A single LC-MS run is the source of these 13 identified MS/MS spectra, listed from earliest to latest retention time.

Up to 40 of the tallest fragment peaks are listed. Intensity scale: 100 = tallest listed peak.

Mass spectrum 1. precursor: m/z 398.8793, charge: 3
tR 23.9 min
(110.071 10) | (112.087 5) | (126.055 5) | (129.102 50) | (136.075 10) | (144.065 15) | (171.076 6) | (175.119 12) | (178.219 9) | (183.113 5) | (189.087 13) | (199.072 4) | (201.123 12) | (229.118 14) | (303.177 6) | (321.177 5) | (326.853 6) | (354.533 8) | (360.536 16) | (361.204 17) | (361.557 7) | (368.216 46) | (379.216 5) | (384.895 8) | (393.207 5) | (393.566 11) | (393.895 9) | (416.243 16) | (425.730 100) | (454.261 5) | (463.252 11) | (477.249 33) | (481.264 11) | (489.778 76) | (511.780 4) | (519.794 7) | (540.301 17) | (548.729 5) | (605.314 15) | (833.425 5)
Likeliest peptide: DTKDIYRQR
How sure: 99%
Lower-ranked matches: none
Fragment annotation:
- 175.12: y1
- 303.18: y2
- 368.22: y5(2+)
- 425.73: y6(2+)
- 489.78: y7(2+)
- 326.85: y7(3+)
- 540.30: y8(2+)
- 360.54: y8(3+)
- 605.31: y4-NH3
- 833.43: y6-NH3
- 481.26: y7-NH3(2+)
- 199.07: b2-H2O
- 189.09: a2
- 393.21: p-NH3(3+)
- 201.12: internal DI-CO
- 229.12: internal DI
- 112.09: imm. R-NH3
- 136.08: imm. Y

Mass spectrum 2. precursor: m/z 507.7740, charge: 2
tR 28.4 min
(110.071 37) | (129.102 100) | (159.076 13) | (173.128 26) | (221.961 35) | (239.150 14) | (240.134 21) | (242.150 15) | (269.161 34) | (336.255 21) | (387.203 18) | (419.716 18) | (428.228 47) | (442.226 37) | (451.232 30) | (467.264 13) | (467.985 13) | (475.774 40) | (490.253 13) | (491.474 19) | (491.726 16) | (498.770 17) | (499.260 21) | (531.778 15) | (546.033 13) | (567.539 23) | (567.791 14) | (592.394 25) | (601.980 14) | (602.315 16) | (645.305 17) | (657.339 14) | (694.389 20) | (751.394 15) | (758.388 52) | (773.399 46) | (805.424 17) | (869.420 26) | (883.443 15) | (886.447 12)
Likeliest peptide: KQTLM(+15.99)QHI
How sure: 99%
Lower-ranked matches: none
Fragment annotation:
- 269.16: y2
- 657.34: y5
- 758.39: y6
- 886.45: y7
- 883.44: b7
- 442.23: b7(2+)
- 694.39: y6-CH4SO
- 869.42: y7-NH3
- 239.15: b2-H2O
- 240.13: b2-NH3
- 475.77: p-CH4SO(2+)
- 498.77: p-H2O(2+)
- 499.26: p-NH3(2+)
- 110.07: imm. H

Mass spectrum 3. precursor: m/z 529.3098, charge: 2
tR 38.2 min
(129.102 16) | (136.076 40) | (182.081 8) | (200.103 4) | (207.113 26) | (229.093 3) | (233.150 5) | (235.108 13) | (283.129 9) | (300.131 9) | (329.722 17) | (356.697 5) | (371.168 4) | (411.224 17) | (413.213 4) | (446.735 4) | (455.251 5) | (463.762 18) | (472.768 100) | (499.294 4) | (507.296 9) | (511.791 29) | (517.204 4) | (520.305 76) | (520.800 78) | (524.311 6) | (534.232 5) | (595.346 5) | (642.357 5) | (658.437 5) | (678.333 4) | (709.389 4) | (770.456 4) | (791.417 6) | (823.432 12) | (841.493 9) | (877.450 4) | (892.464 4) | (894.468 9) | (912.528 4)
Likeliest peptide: QAAERRLTL
How sure: 99%
Lower-ranked matches: none
Fragment annotation:
- 233.15: y2
- 658.44: y5
- 329.72: y5(2+)
- 200.10: b2
- 356.70: b6(2+)
- 463.76: b8(2+)
- 770.46: y6-NH3
- 841.49: y7-NH3
- 912.53: y8-NH3
- 455.25: b8-NH3(2+)
- 520.31: p-H2O(2+)
- 520.80: p-NH3(2+)
Probable second peptide in the scan: YANNAIKTY, charge 2, m/z 529.27; its peaks: y1 182.08, b2 235.11, y2 283.13, y3 411.22, y4 524.31, b5 534.23, y5 595.35, y6 709.39, y7 823.43, y8 894.47

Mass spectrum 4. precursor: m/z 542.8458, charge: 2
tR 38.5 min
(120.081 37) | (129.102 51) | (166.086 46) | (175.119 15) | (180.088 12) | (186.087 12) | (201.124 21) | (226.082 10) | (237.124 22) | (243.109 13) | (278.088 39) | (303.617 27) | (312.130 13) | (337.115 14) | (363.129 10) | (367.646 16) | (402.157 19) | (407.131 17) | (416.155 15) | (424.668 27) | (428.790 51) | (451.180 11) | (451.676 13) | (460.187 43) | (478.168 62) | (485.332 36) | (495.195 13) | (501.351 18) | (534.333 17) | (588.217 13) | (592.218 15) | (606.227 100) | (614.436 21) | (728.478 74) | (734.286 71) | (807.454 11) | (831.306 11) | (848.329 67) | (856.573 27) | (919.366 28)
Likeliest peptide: DIKNLVVKR
How sure: 99%
Lower-ranked matches: none
Fragment annotation:
- 175.12: y1
- 501.35: y4
- 614.44: y5
- 728.48: y6
- 856.57: y7
- 428.79: y7(2+)
- 485.33: y8(2+)
- 201.12: a2
- 534.33: p-NH3(2+)

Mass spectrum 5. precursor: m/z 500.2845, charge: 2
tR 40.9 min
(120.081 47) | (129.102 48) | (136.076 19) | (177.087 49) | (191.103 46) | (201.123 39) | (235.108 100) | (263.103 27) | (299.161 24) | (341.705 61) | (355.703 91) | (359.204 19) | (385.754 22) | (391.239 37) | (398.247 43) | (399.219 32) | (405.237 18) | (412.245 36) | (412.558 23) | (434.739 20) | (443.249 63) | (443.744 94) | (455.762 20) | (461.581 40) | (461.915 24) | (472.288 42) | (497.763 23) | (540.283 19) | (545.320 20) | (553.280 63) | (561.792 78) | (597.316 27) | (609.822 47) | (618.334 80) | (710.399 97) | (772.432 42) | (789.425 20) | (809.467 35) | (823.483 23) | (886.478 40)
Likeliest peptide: LPKSHFISA
How sure: 99%
Lower-ranked matches: none
Fragment annotation:
- 177.09: y2
- 789.43: y7
- 886.48: y8
- 443.74: y8(2+)
- 710.40: b6
- 355.70: b6(2+)
- 823.48: b7
- 412.25: b7(2+)
- 455.76: b8(2+)
- 434.74: y8-H2O(2+)
- 545.32: b5-H2O
- 597.32: internal PKSHF
- 120.08: imm. F

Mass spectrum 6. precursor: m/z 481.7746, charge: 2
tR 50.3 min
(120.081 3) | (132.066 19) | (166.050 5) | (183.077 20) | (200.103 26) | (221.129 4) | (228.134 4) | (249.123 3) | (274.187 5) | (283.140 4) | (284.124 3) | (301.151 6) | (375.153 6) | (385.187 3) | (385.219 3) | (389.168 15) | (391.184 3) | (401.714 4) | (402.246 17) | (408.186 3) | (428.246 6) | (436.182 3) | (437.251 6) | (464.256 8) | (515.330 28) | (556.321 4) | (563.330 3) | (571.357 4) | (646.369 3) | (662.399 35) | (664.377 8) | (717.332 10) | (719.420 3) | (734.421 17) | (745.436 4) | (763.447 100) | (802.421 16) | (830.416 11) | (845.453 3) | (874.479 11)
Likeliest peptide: AQTFIQRV
How sure: 99%
Lower-ranked matches: none
Fragment annotation:
- 274.19: y2
- 402.25: y3
- 515.33: y4
- 662.40: y5
- 763.45: y6
- 200.10: b2
- 301.15: b3
- 385.22: y3-NH3
- 745.44: y6-H2O
- 874.48: y7-NH3
- 437.25: y7-H2O(2+)
- 183.08: b2-NH3
- 283.14: b3-H2O
- 284.12: b3-NH3
- 221.13: internal TF-CO
- 249.12: internal TF
- 120.08: imm. F

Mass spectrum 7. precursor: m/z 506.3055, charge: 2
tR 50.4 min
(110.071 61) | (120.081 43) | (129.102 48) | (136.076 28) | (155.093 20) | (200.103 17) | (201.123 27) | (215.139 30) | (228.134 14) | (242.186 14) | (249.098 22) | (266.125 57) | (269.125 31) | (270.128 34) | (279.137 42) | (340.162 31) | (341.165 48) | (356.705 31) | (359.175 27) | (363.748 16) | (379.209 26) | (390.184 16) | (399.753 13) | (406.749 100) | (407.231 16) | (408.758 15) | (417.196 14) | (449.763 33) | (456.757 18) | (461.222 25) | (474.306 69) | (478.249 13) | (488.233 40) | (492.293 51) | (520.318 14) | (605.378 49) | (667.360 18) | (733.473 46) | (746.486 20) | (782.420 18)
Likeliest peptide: HQLILKM(+15.99)L
How sure: 99%
Lower-ranked matches: none
Fragment annotation:
- 279.14: y2
- 407.23: y3
- 520.32: y4
- 746.49: y6
- 266.13: b2
- 379.21: b3
- 492.29: b4
- 605.38: b5
- 733.47: b6
- 215.14: y2-CH4SO
- 249.10: b2-NH3
- 474.31: p-CH4SO(2+)
- 110.07: imm. H

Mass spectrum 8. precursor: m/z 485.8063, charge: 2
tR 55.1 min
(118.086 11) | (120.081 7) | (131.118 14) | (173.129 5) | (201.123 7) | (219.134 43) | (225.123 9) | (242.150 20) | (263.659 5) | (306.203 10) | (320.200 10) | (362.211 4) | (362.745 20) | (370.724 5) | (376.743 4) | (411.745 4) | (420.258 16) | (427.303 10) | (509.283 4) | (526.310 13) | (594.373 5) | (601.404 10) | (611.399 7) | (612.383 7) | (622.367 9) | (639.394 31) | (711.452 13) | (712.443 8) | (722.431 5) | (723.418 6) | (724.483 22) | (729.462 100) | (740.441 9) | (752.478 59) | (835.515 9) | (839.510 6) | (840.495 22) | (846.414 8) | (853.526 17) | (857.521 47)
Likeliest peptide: IQQRLLTV
How sure: 99%
Lower-ranked matches: none
Fragment annotation:
- 118.09: y1
- 219.13: y2
- 601.40: y5
- 729.46: y6
- 857.52: y7
- 242.15: b2
- 526.31: b4
- 263.66: b4(2+)
- 639.39: b5
- 320.20: b5(2+)
- 752.48: b6
- 376.74: b6(2+)
- 853.53: b7
- 201.12: y2-H2O
- 711.45: y6-H2O
- 712.44: y6-NH3
- 839.51: y7-H2O
- 840.50: y7-NH3
- 420.26: y7-H2O(2+)
- 225.12: b2-NH3
- 509.28: b4-NH3
- 622.37: b5-NH3
- 835.52: b7-H2O
- 611.40: a5
- 724.48: a6

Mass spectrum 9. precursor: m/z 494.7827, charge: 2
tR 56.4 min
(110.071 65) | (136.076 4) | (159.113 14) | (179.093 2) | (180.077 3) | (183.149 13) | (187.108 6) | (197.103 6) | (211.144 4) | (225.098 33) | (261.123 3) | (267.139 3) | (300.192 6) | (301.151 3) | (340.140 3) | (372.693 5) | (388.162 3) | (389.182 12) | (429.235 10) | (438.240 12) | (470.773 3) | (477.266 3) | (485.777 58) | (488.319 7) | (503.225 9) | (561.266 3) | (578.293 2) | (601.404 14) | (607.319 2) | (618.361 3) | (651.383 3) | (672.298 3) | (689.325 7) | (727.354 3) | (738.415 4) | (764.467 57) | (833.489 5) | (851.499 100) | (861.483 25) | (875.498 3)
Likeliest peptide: HSYLSRLI
How sure: 99%
Lower-ranked matches: none
Fragment annotation:
- 488.32: y4
- 601.40: y5
- 764.47: y6
- 851.50: y7
- 225.10: b2
- 388.16: b3
- 372.69: b6(2+)
- 429.24: b7(2+)
- 833.49: y7-H2O
- 727.35: b6-NH3
- 197.10: a2
- 485.78: p-H2O(2+)
- 110.07: imm. H
- 136.08: imm. Y

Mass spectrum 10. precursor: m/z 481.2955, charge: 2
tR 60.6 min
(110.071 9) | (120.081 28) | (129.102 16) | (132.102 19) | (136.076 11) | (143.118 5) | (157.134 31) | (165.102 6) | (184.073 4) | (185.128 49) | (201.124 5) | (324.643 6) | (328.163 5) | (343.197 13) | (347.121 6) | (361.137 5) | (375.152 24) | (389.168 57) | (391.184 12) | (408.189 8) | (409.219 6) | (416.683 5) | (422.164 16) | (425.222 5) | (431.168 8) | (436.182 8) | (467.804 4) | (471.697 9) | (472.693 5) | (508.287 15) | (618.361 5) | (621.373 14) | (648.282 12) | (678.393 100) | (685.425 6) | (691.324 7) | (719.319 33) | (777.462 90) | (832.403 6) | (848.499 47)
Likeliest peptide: IAVGLVRAY
How sure: 99%
Lower-ranked matches: none
Fragment annotation:
- 409.22: y3
- 508.29: y4
- 621.37: y5
- 678.39: y6
- 777.46: y7
- 848.50: y8
- 185.13: b2
- 157.13: a2
- 136.08: imm. Y

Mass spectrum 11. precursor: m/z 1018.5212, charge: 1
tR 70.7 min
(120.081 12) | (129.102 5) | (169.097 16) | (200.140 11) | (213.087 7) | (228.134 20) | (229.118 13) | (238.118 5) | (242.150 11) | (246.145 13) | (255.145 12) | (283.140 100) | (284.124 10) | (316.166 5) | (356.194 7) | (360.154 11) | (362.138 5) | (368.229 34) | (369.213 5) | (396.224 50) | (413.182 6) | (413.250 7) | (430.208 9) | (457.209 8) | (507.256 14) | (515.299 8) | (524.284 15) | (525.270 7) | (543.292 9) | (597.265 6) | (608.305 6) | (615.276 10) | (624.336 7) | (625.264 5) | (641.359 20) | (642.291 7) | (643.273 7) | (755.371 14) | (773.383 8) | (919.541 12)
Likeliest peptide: ETFPANIQV
How sure: 90%
Lower-ranked matches: none
Fragment annotation:
- 246.15: y2
- 641.36: y6
- 773.38: b7
- 228.13: y2-H2O
- 624.34: y6-NH3
- 457.21: b4-H2O
- 642.29: b6-H2O
- 643.27: b6-NH3
- 755.37: b7-H2O
- 120.08: imm. F

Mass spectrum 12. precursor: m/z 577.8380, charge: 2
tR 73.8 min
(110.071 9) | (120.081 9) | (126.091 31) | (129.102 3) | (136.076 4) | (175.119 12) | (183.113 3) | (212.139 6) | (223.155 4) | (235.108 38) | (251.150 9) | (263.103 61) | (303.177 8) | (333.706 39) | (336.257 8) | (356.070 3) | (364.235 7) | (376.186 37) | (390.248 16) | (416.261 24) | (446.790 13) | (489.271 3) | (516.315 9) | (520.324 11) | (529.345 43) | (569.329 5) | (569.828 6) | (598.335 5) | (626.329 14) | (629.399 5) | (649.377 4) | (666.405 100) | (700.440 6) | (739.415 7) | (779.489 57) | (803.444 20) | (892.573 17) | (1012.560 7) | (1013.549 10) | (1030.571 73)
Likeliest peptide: DFLLHIIQR
How sure: 99%
Lower-ranked matches: none
Fragment annotation:
- 175.12: y1
- 303.18: y2
- 416.26: y3
- 529.35: y4
- 666.41: y5
- 333.71: y5(2+)
- 779.49: y6
- 390.25: y6(2+)
- 892.57: y7
- 446.79: y7(2+)
- 520.32: y8(2+)
- 263.10: b2
- 376.19: b3
- 489.27: b4
- 626.33: b5
- 739.42: b6
- 649.38: y5-NH3
- 235.11: a2
- 598.34: a5
- 569.33: p-NH3(2+)
- 223.16: internal LH-CO
- 251.15: internal LH
- 364.24: internal LLH
- 110.07: imm. H
- 120.08: imm. F
- 569.83: p-NH3(2+) iso1

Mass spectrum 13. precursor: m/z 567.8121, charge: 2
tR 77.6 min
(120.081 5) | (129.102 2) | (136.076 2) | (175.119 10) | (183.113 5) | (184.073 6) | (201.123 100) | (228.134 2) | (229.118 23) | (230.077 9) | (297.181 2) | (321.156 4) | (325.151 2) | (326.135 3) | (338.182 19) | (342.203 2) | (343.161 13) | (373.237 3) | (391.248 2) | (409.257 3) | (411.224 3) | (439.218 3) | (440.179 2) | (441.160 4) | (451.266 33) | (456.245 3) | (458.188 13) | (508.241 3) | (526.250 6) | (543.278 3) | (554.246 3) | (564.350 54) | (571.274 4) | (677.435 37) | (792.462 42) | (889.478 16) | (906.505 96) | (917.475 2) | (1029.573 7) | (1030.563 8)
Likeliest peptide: DLNDLLIYR
How sure: 99%
Lower-ranked matches: none
Fragment annotation:
- 175.12: y1
- 338.18: y2
- 451.27: y3
- 564.35: y4
- 677.44: y5
- 792.46: y6
- 906.51: y7
- 229.12: b2
- 343.16: b3
- 458.19: b4
- 571.27: b5
- 321.16: y2-NH3
- 889.48: y7-NH3
- 325.15: b3-H2O
- 326.14: b3-NH3
- 440.18: b4-H2O
- 441.16: b4-NH3
- 554.25: b5-NH3
- 201.12: a2
- 543.28: a5
- 228.13: internal LN
- 230.08: internal ND
- 342.20: internal DLL
- 456.25: internal LNDL
- 136.08: imm. Y

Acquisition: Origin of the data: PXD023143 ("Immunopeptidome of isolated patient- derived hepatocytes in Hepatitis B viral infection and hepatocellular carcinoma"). organism=Homo sapiens. Sample conditions: extract: HLA-I bound peptides (immunoprecipitation). No protease was used to prepare these peptides. Acquisition details: instrument Orbitrap Fusion Lumos, fragmentation HCD.